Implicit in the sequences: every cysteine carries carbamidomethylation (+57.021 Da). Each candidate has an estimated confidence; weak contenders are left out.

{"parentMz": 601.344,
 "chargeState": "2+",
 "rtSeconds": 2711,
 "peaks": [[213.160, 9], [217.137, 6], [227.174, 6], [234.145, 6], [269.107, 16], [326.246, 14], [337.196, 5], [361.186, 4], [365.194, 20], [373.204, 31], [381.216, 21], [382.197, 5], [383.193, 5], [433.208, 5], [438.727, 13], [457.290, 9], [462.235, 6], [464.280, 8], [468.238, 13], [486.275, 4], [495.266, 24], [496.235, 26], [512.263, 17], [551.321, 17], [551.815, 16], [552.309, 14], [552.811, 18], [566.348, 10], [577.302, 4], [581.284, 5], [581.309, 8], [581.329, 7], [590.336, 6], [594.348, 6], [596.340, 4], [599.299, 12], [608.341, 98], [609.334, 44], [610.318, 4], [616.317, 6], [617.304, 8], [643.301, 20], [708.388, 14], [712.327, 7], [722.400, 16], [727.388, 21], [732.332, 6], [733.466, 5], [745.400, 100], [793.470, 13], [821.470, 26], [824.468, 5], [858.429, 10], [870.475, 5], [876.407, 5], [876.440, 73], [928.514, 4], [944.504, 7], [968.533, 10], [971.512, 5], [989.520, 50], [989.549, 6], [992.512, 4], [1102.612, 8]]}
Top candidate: VLIMHGGLFSK
Chance of being right: 99%
Modifications: none
Intensity explained: 65%
Bonds covered: 9 of 10
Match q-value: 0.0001
Observed mass: 1200.673 Da
Residues the ladder does not order: S10-K11
What each peak is: 234.145 y2, 381.216 y3, 551.321 y5, 608.341 y6, 745.400 y7, 373.204 y7++, 876.440 y8, 438.727 y8++, 989.520 y9, 495.266 y9++, 1102.612 y10, 551.815 y10++, 213.160 b2, 326.246 b3, 457.290 b4, 594.348 b5, 708.388 b7, 821.470 b8, 968.533 b9, 590.336 y6-H2O, 727.388 y7-H2O, 858.429 y8-H2O, 971.512 y9-H2O, 566.348 a5, 227.174 internal LI, 269.107 internal MH, 365.194 internal HGGL

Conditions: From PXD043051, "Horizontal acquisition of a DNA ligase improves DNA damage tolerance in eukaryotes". Sampled organism(s): Adineta vaga. Experimental condition: material: whole animal soluble protein extract. Enzymatic digestion was performed using trypsin. Instrument: timsTOF Pro.